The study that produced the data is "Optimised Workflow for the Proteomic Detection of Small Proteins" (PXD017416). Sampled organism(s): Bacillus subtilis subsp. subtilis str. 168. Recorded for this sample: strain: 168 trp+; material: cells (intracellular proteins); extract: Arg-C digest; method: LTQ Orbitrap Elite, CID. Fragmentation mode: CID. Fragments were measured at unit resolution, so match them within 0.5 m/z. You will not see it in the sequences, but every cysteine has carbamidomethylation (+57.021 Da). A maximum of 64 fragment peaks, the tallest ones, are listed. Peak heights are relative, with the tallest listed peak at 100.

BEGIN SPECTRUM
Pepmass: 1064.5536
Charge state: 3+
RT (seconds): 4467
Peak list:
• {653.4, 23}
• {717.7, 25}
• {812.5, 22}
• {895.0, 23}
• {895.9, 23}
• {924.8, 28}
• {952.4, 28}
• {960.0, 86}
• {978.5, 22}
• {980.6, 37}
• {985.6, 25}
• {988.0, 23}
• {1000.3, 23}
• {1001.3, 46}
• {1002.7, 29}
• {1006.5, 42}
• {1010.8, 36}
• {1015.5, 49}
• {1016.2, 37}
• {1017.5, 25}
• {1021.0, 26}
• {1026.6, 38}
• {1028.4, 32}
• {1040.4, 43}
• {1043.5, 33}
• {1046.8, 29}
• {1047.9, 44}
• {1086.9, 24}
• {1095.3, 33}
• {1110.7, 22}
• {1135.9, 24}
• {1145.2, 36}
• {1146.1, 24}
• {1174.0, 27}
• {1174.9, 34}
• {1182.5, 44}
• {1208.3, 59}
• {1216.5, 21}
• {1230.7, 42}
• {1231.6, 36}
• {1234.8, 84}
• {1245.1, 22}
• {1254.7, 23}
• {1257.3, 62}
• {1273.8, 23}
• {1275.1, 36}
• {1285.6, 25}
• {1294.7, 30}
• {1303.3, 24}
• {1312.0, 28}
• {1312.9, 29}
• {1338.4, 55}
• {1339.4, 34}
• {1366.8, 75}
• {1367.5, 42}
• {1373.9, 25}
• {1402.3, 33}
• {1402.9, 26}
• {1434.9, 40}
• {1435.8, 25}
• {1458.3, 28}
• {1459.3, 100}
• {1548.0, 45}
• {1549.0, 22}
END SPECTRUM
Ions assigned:
ion	m/z
y9	1002.7
y11 +TA	1174.9
y12 +V	1273.8
y13 +E	1402.9
b11	1135.9
b12 +V	1234.8
b14 +AE	1434.9
b15 +L	1548.0
b18 2+ +NQE	960.0
b26 2+	1366.8
b27 2+ +A	1402.3
y9-NH3	985.6
b21-H2O 2+	1086.9
b14 iso1	1435.8
b15 iso1	1549.0
Possible sequences: {"VPTPNVSLVDLVAELNQEVTAEEVNAALKE": 0.90}
Elemental formula: C139H231N35O50
Calculated monoisotopic mass: 3190.6609 Da
Cleavages seen: 10 of 29
Protein: Glyceraldehyde-3-phosphate dehydrogenase 1 (gapA, P09124)
Protein positions: 234-263
Species: Bacillus subtilis
Neutral mass: 3190.639 Da
Specificity: one end was not made by the enzyme